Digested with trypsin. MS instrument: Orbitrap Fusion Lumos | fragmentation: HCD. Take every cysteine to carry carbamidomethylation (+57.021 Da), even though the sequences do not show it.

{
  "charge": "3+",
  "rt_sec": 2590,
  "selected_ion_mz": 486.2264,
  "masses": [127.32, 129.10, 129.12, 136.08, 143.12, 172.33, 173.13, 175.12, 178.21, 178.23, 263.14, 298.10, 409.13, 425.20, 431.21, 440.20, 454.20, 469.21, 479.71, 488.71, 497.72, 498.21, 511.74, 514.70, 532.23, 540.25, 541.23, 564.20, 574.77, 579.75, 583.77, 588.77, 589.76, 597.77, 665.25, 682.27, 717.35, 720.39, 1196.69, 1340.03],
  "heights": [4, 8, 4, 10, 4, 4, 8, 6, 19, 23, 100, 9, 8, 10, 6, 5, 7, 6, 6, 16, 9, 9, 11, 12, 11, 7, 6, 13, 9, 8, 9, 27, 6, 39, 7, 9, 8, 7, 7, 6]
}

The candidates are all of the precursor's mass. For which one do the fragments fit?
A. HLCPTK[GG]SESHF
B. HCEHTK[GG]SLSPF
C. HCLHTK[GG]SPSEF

B, namely HCEHTK[GG]SLSPF. Match counts for b and y ions: 0 for A, 7 for B and 1 for C.

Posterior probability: 99%
Annotation: 263.14 = y2, 298.10 = b2, 409.13 = b3-H2O, 454.20 = b6(2+), 488.71 = b7-H2O(2+), 497.72 = b7(2+), 564.20 = b4, 588.77 = b9-H2O(2+), 597.77 = b9(2+), 665.25 = b5